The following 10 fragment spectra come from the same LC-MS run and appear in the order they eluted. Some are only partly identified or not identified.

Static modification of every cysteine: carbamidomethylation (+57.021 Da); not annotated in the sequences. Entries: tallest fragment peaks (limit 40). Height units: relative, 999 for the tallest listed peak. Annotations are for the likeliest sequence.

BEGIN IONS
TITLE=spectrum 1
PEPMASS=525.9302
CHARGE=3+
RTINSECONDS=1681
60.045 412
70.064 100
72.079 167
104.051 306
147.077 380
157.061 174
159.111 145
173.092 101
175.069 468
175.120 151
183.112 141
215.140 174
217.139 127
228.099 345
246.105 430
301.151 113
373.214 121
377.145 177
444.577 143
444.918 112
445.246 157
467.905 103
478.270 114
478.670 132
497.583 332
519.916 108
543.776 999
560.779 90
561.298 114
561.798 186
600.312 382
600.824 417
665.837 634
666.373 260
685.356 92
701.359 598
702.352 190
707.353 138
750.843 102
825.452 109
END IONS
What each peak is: -
Peptide: unassigned

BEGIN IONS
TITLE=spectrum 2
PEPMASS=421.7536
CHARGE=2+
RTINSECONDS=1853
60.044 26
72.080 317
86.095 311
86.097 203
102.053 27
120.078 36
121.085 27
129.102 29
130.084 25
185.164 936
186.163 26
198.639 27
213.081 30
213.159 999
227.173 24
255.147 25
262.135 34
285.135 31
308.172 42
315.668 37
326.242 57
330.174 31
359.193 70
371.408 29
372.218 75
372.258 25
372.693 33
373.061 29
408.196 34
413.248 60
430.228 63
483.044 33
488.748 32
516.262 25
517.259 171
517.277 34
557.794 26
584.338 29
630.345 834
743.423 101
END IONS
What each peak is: 60.044 is imm. S, 72.080 is imm. V, 86.097 is imm. L/I, 129.102 is y(1)-H2O, 130.084 is y(1)-NH3, 185.164 is a(2), 213.159 is b(2), 227.173 is internal-II, 262.135 is y(2), 326.242 is b(3), 359.193 is y(3), 372.218 is y(7)²⁺, 430.228 is y(4), 517.259 is y(5), 630.345 is y(6), 743.423 is y(7)
Peptide: VIISAPS(fo)K (90%)
Mods: formylation on S7
Formula: C38H67N9O12
Error: +2.0 ppm
Matched intensity: 79%
Bond coverage: 6 of 7

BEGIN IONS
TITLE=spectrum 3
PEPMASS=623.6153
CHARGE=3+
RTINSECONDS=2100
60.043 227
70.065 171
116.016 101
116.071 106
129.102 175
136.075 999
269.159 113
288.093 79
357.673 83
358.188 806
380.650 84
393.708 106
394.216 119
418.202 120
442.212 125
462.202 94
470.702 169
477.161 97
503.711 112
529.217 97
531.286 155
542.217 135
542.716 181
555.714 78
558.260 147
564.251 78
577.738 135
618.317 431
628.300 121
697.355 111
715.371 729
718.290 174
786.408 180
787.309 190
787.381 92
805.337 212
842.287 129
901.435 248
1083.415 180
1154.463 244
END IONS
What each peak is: 60.043 is imm. S, 70.065 is imm. P, 136.075 is imm. Y, 358.188 is y(6)²⁺, 393.708 is y(7)²⁺, 418.202 is y(3), 442.212 is y(8)-H2O²⁺, 462.202 is internal-SICT, 531.286 is y(4), 618.317 is y(5), 697.355 is y(6)-H2O, 715.371 is y(6), 786.408 is y(7), 901.435 is y(8)
Peptide: EN(deam)PSICTYDAPSINER with an M+2 precursor (80%); or ENPSICTYDAPSINER with an M+3 precursor (10%)
Protein: Stilbene synthase 5 (STS5, A0A1B2LQT1)

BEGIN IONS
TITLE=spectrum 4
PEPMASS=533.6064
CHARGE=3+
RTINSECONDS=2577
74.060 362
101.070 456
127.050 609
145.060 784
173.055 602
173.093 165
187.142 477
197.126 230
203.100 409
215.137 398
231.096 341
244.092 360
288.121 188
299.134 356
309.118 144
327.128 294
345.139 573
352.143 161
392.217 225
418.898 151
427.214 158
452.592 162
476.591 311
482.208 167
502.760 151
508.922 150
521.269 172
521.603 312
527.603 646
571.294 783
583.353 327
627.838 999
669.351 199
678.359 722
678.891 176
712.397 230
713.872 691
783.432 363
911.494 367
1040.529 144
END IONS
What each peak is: 74.060 is y(1)²⁺, 145.060 is a(2), 173.055 is b(2), 173.093 is internal-AT, 187.142 is internal-TL-CO, 197.126 is internal-TL-H2O, 203.100 is internal-TE-CO, 215.137 is internal-TL, 231.096 is internal-TE, 244.092 is b(3), 327.128 is b(4)-H2O, 345.139 is b(4), 392.217 is y(7)²⁺, 527.603 is p-H2O³⁺, 571.294 is y(11)²⁺, 583.353 is y(5), 627.838 is y(12)²⁺, 669.351 is y(13)-H2O²⁺, 678.359 is y(13)²⁺, 712.397 is y(6), 713.872 is y(14)²⁺, 783.432 is y(7), 911.494 is y(9), 1040.529 is y(10)
Peptide: GDATLTEGAAESLHVK (75%)

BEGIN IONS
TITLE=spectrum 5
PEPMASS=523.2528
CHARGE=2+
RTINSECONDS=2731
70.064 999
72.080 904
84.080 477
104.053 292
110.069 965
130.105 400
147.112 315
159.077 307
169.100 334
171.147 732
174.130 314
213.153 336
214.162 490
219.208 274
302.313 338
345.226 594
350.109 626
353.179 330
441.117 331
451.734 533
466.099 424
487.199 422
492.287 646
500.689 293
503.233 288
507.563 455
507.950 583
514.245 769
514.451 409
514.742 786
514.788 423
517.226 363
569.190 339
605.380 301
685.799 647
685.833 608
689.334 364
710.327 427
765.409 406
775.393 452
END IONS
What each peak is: 110.069 is imm. H, 345.226 is y(3), 441.117 is b(3), 451.734 is y(7)²⁺, 492.287 is y(4), 514.245 is p-H2O²⁺, 514.742 is p-NH3²⁺, 605.380 is y(5), 765.409 is y(6)
Peptide: (fo)-DHCIFLGR (85%)
Mods: formylation on the N-terminus
Formula: C45H68N14O13S
Error: +9.5 ppm
Matched intensity: 28%
Bond coverage: 5 of 7

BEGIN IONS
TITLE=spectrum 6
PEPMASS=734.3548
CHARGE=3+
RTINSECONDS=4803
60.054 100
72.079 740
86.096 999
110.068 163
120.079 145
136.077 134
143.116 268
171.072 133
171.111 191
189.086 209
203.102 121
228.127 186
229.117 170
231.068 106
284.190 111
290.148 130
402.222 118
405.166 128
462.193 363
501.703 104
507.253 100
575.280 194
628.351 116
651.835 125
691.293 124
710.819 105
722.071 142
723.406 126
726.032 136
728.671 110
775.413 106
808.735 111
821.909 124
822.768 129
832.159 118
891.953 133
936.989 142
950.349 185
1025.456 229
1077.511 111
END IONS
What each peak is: 72.079 is imm. V, 86.096 is imm. L/I, 120.079 is imm. F, 136.077 is imm. Y, 143.116 is a(2), 171.111 is b(2), 189.086 is internal-ST, 290.148 is y(2), 405.166 is y(3), 462.193 is y(4), 575.280 is y(5), 728.671 is p-NH3³⁺, 1025.456 is y(9), 1077.511 is b(10)
Peptide: GILGYTEEDVVSTDFIGDS(fo)R (40%)

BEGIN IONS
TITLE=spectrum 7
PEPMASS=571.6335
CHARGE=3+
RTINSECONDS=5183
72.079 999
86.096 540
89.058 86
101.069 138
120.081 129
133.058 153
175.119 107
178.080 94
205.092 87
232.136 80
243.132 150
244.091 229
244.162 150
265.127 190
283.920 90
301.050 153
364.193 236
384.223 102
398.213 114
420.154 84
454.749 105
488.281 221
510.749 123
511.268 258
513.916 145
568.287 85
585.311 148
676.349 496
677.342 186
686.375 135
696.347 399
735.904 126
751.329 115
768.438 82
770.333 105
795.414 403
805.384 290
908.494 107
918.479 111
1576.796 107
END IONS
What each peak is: 72.079 is imm. V, 86.096 is imm. L/I, 101.069 is imm. Q, 120.081 is imm. F, 175.119 is y(1), 243.132 is internal-LE, 265.127 is b(2), 364.193 is b(3), 398.213 is b(7)²⁺, 454.749 is b(8)²⁺, 488.281 is y(4), 511.268 is b(4), 568.287 is b(5), 676.349 is y(6), 696.347 is b(6), 795.414 is b(7), 805.384 is y(7), 908.494 is b(8), 918.479 is y(8)
Peptide: (fo)-HVVFGQVLEGMDVVR (75%)

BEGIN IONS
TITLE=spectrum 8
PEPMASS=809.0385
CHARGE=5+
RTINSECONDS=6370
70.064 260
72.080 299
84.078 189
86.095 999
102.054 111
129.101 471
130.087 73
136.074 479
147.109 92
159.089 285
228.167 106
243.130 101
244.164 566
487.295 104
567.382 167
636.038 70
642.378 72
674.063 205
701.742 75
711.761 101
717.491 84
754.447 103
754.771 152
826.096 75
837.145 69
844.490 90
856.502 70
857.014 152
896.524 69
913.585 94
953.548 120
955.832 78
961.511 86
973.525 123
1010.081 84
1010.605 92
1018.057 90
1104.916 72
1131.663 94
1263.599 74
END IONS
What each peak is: 70.064 is imm. P, 72.080 is imm. V, 86.095 is imm. L/I, 102.054 is imm. E, 129.101 is y(1)-H2O, 130.087 is y(1)-NH3, 136.074 is imm. Y, 159.089 is imm. W, 228.167 is b(2), 243.130 is internal-LE, 244.164 is y(2), 567.382 is y(5), 844.490 is y(7), 953.548 is b(17)²⁺, 961.511 is b(25)³⁺, 973.525 is y(8), 1010.081 is b(18)²⁺
Peptide: KVPVLVHHDKPLAES(fo)QVILEYIDETWENYPILPK (30%); or KVPVLVHHDKPLAESQVILEYIDET(fo)WENYPILPK (5%)

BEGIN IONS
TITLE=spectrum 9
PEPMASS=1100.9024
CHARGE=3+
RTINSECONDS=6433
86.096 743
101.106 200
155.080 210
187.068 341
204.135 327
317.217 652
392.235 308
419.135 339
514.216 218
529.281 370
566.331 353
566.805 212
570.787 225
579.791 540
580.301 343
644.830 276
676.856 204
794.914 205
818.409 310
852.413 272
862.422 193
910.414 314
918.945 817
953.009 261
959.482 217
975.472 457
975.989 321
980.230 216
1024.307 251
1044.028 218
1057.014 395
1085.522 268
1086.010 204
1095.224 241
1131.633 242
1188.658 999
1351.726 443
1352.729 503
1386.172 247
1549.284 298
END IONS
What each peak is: 86.096 is imm. L/I, 101.106 is imm. K, 155.080 is internal-GP, 204.135 is y(2), 317.217 is y(3), 392.235 is b(3), 529.281 is b(4), 566.331 is y(10)²⁺, 570.787 is b(11)-H2O²⁺, 579.791 is b(11)²⁺, 852.413 is b(16)-H2O²⁺, 918.945 is b(17)²⁺, 975.472 is b(18)²⁺, 1057.014 is b(19)²⁺, 1085.522 is b(20)²⁺, 1095.224 is p-NH3³⁺, 1131.633 is y(10), 1188.658 is y(11), 1351.726 is y(12), 1352.729 is y(12) isotope, 1549.284 is b(28)²⁺
Peptide: (fo)-LIHHAVDSGVTFLDTSDLYGPFTNEILLGK (25%)

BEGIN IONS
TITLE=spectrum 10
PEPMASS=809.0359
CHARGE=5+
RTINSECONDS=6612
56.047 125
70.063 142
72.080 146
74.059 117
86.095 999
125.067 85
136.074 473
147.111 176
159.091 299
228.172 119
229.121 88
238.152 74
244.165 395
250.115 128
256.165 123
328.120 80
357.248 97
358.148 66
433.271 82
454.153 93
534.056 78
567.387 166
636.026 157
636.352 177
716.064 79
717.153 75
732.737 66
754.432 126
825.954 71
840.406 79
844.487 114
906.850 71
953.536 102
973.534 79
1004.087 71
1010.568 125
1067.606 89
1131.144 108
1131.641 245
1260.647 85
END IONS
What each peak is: 70.063 is imm. P, 72.080 is imm. V, 74.059 is y(1)²⁺, 86.095 is imm. L/I, 136.074 is imm. Y, 147.111 is y(1), 159.091 is imm. W, 228.172 is a(2), 238.152 is b(2)-H2O, 244.165 is y(2), 256.165 is b(2), 357.248 is y(3), 567.387 is y(5), 636.026 is b(17)³⁺, 754.432 is b(20)³⁺, 844.487 is y(7), 953.536 is b(17)²⁺, 973.534 is y(8), 1131.144 is b(20)²⁺, 1131.641 is b(20)²⁺ isotope, 1260.647 is y(10)
Peptide: (fo)-KVPVLVHHDKPLAESQVILEYIDETWENYPILPK (30%)

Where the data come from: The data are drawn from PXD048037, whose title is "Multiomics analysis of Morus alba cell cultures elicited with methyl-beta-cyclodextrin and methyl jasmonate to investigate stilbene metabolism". The sample material stems from Morus alba. enzyme=trypsin. Fragmentation by CID; spectra measured on 6550 iFunnel Q-TOF LC/MS.